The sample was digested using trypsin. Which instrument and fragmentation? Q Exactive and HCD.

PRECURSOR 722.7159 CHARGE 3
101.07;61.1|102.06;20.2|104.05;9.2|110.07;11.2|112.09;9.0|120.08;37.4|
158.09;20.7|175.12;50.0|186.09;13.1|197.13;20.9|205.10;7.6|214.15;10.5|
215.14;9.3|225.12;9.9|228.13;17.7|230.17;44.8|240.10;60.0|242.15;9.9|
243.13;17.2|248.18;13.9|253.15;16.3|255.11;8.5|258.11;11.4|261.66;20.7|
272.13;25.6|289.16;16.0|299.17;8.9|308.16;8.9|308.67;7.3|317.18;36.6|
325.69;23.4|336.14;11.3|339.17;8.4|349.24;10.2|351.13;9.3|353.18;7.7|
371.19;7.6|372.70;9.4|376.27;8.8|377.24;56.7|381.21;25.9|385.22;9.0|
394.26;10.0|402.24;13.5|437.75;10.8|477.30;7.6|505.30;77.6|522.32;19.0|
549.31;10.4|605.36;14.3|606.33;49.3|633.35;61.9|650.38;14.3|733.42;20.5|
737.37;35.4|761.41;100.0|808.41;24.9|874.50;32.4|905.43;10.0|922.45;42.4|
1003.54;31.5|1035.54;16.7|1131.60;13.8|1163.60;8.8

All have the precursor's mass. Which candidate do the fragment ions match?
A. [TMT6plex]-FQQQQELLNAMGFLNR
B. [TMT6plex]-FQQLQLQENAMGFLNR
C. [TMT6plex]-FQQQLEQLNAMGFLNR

C: [TMT6plex]-FQQQLEQLNAMGFLNR. Count the b and y ions that match: 14 for A, 12 for B and 17 for C.

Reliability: 0.99
Annotation:
101.07	Q immonium
102.06	E immonium
104.05	M immonium
112.09	R-NH3 immonium
120.08	F immonium
158.09	y1-NH3
175.12	y1
186.09	int NA
205.10	int GF
214.15	int QL-CO
215.14	int LE-CO
225.12	int LE-H2O
228.13	int LN
230.17	tag ion
240.10	int EQ-H2O
242.15	int QL
243.13	int LE
258.11	int EQ
272.13	y2-NH3
289.16	y2
299.17	int LNA
336.14	int MGF
349.24	a1
353.18	int QLE-H2O
371.19	int QLE
377.24	b1
385.22	y3-NH3
402.24	y3
477.30	a2
505.30	b2
549.31	y4
605.36	a3
606.33	y5
633.35	b3
733.42	a4
737.37	y6
761.41	b4
808.41	y7
874.50	b5
905.43	y8-NH3
922.45	y8
1003.54	b6
1035.54	y9
1131.60	b7
1163.60	y10